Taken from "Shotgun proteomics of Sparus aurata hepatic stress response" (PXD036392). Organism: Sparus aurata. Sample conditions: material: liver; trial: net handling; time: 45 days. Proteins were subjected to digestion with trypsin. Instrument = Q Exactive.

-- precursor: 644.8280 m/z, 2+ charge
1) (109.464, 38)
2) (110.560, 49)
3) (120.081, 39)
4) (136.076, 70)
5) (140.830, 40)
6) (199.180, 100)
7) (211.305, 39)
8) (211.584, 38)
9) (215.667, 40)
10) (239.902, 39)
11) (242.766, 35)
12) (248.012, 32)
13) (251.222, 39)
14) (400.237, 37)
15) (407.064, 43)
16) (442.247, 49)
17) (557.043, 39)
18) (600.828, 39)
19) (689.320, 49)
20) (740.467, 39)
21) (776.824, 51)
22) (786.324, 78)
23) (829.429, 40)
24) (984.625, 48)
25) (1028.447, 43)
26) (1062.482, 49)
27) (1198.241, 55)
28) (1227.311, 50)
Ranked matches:
- ILYISYEEMK, probability 60%
- anything else, probability 40%
Fragment matches: 786.324 y6+ | 1062.482 y8+ | 199.180 a2+ | 136.076 imm(Y)